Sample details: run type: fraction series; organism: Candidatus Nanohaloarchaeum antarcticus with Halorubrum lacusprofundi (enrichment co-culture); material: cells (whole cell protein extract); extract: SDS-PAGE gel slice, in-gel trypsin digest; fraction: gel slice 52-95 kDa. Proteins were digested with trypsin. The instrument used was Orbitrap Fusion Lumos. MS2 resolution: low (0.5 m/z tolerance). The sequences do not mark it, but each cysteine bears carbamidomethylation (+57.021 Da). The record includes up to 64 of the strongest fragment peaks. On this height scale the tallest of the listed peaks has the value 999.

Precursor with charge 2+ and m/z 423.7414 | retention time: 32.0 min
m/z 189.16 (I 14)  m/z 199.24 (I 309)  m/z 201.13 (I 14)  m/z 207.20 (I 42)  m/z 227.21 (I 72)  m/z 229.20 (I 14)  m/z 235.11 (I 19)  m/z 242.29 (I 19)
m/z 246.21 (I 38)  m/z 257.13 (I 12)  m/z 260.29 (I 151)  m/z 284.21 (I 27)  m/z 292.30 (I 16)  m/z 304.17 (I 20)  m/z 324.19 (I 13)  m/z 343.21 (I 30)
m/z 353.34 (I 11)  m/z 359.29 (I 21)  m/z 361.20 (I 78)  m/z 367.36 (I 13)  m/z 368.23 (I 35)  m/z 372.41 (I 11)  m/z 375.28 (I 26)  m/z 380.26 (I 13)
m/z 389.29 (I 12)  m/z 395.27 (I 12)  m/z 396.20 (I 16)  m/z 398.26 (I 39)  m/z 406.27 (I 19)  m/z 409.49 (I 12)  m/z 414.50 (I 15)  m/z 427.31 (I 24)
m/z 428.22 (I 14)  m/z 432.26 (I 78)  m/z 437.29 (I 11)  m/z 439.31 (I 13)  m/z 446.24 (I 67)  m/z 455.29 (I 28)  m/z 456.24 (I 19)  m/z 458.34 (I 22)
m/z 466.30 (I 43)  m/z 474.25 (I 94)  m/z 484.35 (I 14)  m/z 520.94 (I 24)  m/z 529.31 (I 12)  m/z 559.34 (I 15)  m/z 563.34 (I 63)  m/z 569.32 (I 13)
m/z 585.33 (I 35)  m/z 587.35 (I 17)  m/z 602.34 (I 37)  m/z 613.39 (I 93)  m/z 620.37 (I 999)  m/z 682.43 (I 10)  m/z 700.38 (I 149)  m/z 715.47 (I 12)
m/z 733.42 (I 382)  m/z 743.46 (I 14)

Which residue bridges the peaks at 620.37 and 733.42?
Subtraction gives 113.05, which matches the residue mass of leucine or isoleucine (L/I) (113.08).

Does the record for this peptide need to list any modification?
No, nothing to report.

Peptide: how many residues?
Length: 8 residues.

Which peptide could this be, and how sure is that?
LLGMGDLK - 0.99

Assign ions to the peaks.
199.24 a2, 227.21 b2, 260.29 y2, 284.21 b3, 375.28 y3, 398.26 b4-17, 432.26 y4, 455.29 b5-17, 563.34 y5, 602.34 y6-18, 620.37 y6, 700.38 b7, 733.42 y7

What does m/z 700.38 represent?
The peak at m/z 700.38 belongs to b7, i.e. the first 7 residues (LLGMGDL), charge 1+.

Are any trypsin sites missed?
None.

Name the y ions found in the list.
y2, y3, y4, y5, y6 and y7.

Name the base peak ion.
Identity of m/z 620.37: y6 - the last 6 residues (GMGDLK), charge 1+.